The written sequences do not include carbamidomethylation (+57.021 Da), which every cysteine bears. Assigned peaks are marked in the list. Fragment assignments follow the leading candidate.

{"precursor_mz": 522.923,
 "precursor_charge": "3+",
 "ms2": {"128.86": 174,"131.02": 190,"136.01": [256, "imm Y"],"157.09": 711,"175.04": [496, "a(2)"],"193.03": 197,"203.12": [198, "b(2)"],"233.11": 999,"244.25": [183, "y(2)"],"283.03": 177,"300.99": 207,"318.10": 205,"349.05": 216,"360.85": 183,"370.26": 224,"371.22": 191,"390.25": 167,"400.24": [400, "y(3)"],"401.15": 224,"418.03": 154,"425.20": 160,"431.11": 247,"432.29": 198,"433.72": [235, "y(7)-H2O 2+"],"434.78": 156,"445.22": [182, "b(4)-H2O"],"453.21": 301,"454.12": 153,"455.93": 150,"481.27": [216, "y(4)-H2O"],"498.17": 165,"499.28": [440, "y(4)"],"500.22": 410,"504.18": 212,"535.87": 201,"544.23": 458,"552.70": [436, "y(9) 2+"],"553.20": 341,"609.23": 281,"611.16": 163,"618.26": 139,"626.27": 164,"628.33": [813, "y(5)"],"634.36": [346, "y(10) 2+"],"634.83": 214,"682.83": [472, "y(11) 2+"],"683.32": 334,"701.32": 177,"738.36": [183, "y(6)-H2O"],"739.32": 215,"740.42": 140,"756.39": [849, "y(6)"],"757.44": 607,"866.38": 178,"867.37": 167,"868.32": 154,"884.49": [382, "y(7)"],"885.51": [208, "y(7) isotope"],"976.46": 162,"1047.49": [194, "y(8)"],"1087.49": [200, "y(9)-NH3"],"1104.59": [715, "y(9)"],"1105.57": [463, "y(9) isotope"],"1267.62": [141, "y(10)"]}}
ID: SDPYGYQQEVRPK
Confidence: 99%
Monoisotopic mass: 1565.7474 Da
Share of listed intensity explained: 43%
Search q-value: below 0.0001
Protein: 1,4-alpha-glucan branching enzyme GlgB (glgB, Q114I1)
Organism: Trichodesmium erythraeum
Residues the ladder does not order: S1-D2, P12-K13

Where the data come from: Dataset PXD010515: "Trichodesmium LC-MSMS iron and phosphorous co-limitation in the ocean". Species: Trichodesmium erythraeum IMS101. The digestion used trypsin. Analysis was carried out on Orbitrap Fusion. Fragment m/z values are accurate only to about 0.5.